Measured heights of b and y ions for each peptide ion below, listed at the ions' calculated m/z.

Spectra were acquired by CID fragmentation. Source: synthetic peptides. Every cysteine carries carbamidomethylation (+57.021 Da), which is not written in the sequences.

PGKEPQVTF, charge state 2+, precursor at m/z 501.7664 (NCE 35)
155.081 1 b2
166.086 18 y1
255.140 1 b5++
267.134 62 y2
283.176 12 b3
319.169 4 b6++
366.202 4 y3
368.703 16 b7++
412.219 54 b4
419.227 100 b8++
453.240 1 y8++
509.272 2 b5
591.314 46 y5
637.330 18 b6
720.356 9 y6
736.399 80 b7
837.446 12 b8
848.451 5 y7
905.473 16 y8

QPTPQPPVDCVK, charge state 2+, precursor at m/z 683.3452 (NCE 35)
226.119 12 b2
327.166 15 b3
406.212 4 y3
407.710 2 y7++
424.219 10 b4
520.266 38 y9++
521.239 17 y4
570.790 8 y10++
717.360 6 y6
814.413 100 y7
1039.524 6 y9

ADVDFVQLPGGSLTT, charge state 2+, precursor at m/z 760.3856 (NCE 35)
401.167 2 b4
535.272 2 y6
548.235 13 b5
632.325 100 y7
647.304 26 b6
745.409 27 y8
775.362 20 b7
873.468 30 y9
888.446 88 b8
972.536 13 y10
985.499 1 b9
1119.604 2 y11
1186.574 1 b12
1234.631 2 y12
1299.658 4 b13